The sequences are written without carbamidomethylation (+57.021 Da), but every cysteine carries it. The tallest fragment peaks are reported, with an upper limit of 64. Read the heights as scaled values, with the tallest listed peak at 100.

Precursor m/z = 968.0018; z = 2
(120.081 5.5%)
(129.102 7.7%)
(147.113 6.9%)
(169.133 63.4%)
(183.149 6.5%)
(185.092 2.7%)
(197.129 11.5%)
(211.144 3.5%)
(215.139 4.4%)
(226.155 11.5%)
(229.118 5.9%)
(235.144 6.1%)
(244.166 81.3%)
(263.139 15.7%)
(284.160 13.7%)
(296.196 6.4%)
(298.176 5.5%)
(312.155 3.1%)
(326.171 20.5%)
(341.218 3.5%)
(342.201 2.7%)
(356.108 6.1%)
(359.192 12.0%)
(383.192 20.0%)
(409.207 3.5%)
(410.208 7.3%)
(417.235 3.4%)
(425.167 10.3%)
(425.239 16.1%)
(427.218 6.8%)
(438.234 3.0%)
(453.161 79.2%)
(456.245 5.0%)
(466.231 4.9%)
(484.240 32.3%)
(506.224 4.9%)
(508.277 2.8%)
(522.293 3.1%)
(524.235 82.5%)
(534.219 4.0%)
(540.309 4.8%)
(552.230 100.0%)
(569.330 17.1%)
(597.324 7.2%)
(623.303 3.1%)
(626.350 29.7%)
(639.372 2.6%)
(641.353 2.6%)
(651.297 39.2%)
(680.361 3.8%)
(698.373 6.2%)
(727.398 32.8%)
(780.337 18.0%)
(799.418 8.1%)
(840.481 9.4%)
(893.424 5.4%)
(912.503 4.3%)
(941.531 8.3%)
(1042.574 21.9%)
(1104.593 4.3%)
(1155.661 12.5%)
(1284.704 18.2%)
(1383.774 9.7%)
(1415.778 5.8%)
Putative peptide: [Gln->pyro-Glu]-QEDPVVEITTITGPIDPK (confident, 98%)
Molecular formula: C86H139N19O31 | Bond coverage: 14 of 17 | Precursor neutral mass: 1933.989 Da | Stretches of unproven order: Q1-D3, P14-I15
Peak annotations:
147.113 y1+
244.166 y2+
359.192 y3+
569.330 y5+
626.350 y6+
727.398 y7+
840.481 y8+
941.531 y9+
1042.574 y10+
1155.661 y11+
1284.704 y12+
1383.774 y13+
356.108 b3+
453.161 b4+
552.230 b5+
651.297 b6+
780.337 b7+
893.424 b8+
129.102 y1-H2O+
226.155 y2-H2O+
534.219 b5-H2O+
425.167 a4+
524.235 a5+
623.303 a6+
169.133 int PV-CO
183.149 int PI-CO
197.129 int PV
211.144 int PI
215.139 int IT
229.118 int VE
296.196 int PVV
312.155 int DPV
326.171 int PID
342.201 int VEI
383.192 int GPID
417.235 int TTIT
425.239 int PVVE
639.372 int PVVEIT

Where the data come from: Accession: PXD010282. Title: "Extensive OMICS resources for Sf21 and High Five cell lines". Species listed for the study: Spodoptera frugiperda and Trichoplusia ni. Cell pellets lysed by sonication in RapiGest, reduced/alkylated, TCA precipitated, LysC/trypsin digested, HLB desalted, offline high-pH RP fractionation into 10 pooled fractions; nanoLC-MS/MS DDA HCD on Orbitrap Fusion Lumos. Sample details: strain: Sf21; material: cells; extract: tryptic peptides, high pH reversed-phase prefractionated; method: MaxQuant Andromeda peak list, HCD FTMS. The peptides result from digestion with trypsin. The software merged each recognised isotope cluster into one peak at charge 1.